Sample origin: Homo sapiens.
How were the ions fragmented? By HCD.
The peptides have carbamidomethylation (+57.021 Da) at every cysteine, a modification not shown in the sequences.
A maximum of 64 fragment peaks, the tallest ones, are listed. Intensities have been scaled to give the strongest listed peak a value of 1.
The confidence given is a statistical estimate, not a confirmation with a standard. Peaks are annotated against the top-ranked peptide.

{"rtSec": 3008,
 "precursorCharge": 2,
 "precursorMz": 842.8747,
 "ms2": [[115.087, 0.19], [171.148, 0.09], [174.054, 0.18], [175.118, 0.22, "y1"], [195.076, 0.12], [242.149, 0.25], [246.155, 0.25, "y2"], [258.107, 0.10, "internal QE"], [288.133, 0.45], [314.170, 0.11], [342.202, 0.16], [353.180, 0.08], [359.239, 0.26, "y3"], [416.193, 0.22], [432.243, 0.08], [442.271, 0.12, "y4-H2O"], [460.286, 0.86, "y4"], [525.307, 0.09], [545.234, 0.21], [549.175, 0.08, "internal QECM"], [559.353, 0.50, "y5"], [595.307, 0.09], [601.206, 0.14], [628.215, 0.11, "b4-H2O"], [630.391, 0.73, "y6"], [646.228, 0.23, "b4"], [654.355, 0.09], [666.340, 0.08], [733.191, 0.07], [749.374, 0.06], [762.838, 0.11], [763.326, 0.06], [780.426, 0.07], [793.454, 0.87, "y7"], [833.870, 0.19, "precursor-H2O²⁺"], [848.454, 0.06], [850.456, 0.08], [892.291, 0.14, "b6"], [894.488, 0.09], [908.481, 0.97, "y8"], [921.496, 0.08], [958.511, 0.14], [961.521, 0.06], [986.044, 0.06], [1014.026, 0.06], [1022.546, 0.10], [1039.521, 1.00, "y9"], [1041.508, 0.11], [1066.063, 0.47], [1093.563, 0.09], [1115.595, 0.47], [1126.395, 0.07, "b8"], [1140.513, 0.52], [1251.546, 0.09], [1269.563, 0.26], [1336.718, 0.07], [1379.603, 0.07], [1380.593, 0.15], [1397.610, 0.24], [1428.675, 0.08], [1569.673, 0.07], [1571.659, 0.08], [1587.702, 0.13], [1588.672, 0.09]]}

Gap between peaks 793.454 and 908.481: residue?
The interval measures 115.027 and matches aspartate (D), residue mass 115.027.

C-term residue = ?
It is arginine (R).

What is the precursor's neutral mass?
1683.735 Da; that is (m/z − 1.00728) times 2.

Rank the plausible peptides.
[Acetyl]-WQECMDYAVTLAR [secure, 99%]

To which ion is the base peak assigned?
You are looking at y9 at m/z 1039.521, which corresponds to the last 9 residues (MDYAVTLAR), charge 1+.

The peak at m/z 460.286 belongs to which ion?
The ion at m/z 460.286 is y4, corresponding to the last 4 residues (TLAR), charge 1+.

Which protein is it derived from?
Inositol monophosphatase 1 (IMPA1, P29218), residues 5 to 17.

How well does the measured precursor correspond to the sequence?
The calculated m/z comes out at 842.8765, for an error of -2.2 ppm.